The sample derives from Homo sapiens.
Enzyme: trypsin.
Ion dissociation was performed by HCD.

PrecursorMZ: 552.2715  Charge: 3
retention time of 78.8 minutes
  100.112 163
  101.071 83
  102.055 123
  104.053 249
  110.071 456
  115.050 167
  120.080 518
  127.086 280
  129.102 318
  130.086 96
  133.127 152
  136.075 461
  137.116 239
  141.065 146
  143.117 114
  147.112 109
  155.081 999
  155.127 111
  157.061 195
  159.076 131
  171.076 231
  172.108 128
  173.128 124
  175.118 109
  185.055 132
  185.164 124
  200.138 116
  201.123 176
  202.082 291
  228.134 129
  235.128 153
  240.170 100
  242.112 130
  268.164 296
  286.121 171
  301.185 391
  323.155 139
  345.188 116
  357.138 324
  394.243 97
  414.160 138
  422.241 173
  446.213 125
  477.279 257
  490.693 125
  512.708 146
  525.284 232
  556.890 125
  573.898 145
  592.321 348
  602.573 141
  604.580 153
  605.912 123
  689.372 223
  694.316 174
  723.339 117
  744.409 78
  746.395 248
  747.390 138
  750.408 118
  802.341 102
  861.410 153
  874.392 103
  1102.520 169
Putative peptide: PGLPGMPGSDGPPGHPGK [uncertain, 55%]; or PGLPGM[Oxidation]PGADGPPGHPGK [uncertain, 40%]
Peak assignments (best match):
  100.112 163 (?)
  101.071 83 (?)
  102.055 123 (?)
  104.053 249 (Imm-M)
  110.071 456 (Imm-H)
  115.050 167 (?)
  120.080 518 (?)
  127.086 280 (a2)
  129.102 318 (y1-H2O)
  130.086 96 (y1-NH3)
  133.127 152 (?)
  136.075 461 (?)
  137.116 239 (?)
  141.065 146 (?)
  143.117 114 (?)
  147.112 109 (y1)
  155.081 999 (b2)
  155.127 111 (?)
  157.061 195 (?)
  159.076 131 (?)
  171.076 231 (?)
  172.108 128 (?)
  173.128 124 (?)
  175.118 109 (?)
  185.055 132 (?)
  185.164 124 (?)
  200.138 116 (?)
  201.123 176 (?)
  202.082 291 (?)
  228.134 129 (?)
  235.128 153 (?)
  240.170 100 (a3)
  242.112 130 (int. PGS)
  268.164 296 (b3)
  286.121 171 (int. PGM)
  301.185 391 (y3)
  323.155 139 (?)
  345.188 116 (y7++)
  357.138 324 (int. PGSD)
  394.243 97 (a5)
  414.160 138 (int. PGSDG)
  422.241 173 (b5)
  446.213 125 (int. PGHPG)
  477.279 257 (?)
  490.693 125 (?)
  512.708 146 (?)
  525.284 232 (?)
  556.890 125 (?)
  573.898 145 (?)
  592.321 348 (y6)
  602.573 141 (?)
  604.580 153 (?)
  605.912 123 (?)
  689.372 223 (y7)
  694.316 174 (y15++)
  723.339 117 (?)
  744.409 78 (?)
  746.395 248 (y8)
  747.390 138 (?)
  750.408 118 (?)
  802.341 102 (?)
  861.410 153 (y9)
  874.392 103 (?)
  1102.520 169 (y12)